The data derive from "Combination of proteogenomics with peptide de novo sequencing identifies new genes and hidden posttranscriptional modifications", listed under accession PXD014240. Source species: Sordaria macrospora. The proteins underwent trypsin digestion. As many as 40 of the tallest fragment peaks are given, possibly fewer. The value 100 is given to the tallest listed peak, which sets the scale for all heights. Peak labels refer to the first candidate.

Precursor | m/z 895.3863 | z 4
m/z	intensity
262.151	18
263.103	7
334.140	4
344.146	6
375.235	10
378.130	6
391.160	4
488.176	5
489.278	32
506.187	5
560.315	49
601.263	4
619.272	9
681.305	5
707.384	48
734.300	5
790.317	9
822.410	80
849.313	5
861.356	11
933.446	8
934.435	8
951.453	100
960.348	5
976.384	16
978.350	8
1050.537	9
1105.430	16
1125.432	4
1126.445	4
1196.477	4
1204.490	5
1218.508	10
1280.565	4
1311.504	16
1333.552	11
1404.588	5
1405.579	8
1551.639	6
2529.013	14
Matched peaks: {"y2": 262.151, "y3": 375.235, "y4": 489.278, "y5": 560.315, "y6": 707.384, "y7": 822.410, "y8": 951.453, "y11": 1280.565, "b4": 391.160, "b5": 506.187, "b6": 619.272, "b7": 734.300, "b10": 1125.432, "b11": 1196.477, "b12": 1311.504, "b24": 2529.013, "y8-H2O": 933.446, "y8-NH3": 934.435, "b5-H2O": 488.176, "b6-H2O": 601.263, "b9-H2O": 960.348, "int. FD": 263.103, "int. AFD": 334.140, "int. DDL": 344.146, "int. FDD": 378.130, "b10 iso1": 1126.445}
Call: GAFDDLDDEFADLEDAKEGSSADDVEDFANISR
Probability correct: 99%
Not ruled out: none close
Modifications: none; Formula: C150H220N38O64; Calculated mass: 3577.5129 Da; Matched intensity: 79%; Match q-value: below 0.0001; Protein match: EDE1 protein (SMACR_08160, A0A8S8ZCT8); Species: Sordaria macrospora; Measured neutral mass: 3577.516 Da; Order not shown by the fragments: G1-D4, D8-F10, L13-A22, S32-R33